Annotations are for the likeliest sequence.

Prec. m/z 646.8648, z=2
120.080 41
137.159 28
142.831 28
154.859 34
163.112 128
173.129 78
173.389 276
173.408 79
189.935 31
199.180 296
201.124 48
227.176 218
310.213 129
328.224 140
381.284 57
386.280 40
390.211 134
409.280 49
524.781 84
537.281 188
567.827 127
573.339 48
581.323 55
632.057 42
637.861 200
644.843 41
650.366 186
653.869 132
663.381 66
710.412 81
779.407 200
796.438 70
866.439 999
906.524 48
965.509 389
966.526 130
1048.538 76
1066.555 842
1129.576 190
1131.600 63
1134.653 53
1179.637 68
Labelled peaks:
  390.211 y4+
  537.281 y5+ +F
  650.366 y6+ +L
  779.407 y7+ +E
  866.439 y8+ +S
  965.509 y9+ +V
  1066.555 y10+ +T
  1179.637 y11+ +L
  227.176 b2+ +LL
  328.224 b3+ +T
  1048.538 y10-H2O+
  524.781 y10-H2O++
  581.323 y11-H2O++
  310.213 b3-H2O+
  409.280 b4-H2O+
  199.180 a2+
  637.861 p-H2O++
  173.129 int TV-CO
  201.124 int TV
  120.080 imm. F
Call: LLTVSELFGGTR, 99%
Modifications: none; Chemical formula: C58H97N15O18; Calculated mass: 1291.7136 Da; Precursor mass error: +1.1 ppm; Backbone bonds with an ion: 8 of 11; Organism: Ferrimicrobium acidiphilum; Precursor neutral mass: 1291.715 Da

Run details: The sample comes from Ferrimicrobium acidiphilum DSM 19497. Experimental condition: run type: fraction series; strain: DSM 19497; material: cells; fraction: basic reverse phase fraction 05. Enzyme used for proteolysis: trypsin. Acquisition: HCD on Orbitrap Fusion.